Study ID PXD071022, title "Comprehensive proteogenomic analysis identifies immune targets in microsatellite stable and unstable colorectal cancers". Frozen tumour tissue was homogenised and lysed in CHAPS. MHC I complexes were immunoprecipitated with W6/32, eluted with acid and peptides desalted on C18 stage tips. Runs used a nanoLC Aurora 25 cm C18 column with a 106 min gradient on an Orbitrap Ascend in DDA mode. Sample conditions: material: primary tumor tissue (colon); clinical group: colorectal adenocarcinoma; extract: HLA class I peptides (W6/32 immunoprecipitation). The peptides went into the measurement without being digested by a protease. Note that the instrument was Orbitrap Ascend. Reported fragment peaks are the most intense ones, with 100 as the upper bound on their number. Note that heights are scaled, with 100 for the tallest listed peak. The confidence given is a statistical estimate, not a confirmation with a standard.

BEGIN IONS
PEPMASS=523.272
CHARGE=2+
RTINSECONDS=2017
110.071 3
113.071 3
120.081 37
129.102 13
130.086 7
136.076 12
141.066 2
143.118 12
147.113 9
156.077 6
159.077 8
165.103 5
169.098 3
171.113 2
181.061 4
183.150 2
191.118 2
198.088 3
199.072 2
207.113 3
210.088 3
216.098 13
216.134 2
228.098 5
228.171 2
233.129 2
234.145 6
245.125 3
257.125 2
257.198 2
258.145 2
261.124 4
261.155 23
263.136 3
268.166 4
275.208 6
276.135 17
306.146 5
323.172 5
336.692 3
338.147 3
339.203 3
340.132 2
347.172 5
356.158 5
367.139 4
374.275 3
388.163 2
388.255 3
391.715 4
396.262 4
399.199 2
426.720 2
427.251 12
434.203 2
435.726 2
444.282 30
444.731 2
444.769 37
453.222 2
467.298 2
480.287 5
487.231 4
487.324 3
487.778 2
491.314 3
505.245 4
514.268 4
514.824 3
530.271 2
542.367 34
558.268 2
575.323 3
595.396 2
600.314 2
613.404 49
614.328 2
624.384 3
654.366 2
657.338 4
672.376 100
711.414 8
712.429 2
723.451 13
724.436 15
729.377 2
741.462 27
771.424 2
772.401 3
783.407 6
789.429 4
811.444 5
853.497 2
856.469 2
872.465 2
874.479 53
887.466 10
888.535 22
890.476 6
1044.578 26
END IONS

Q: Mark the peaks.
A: y1 147.113, y2 234.145, y4 444.282, y5 575.323, y6 672.376, y6^2 336.692, y8 887.466, b2 159.077, y1-18 129.102, y1-17 130.086, y2-18 216.134, y6-18 654.366, y7-17 783.407, y7-18^2 391.715, y8-17^2 435.726, b2-18 141.066, b3-18 228.098, b4-18 356.158, precursor-18^2 514.268

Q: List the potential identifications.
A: GTSQPMPLSK
Estimated confidence: 0.99
Another precursor seems to contribute: AVYSHVIQK (2+), giving b2 171.113, y3 388.255, y4 487.324, b5 558.268, y5 624.384, b6 657.338, y6 711.414, y7 874.479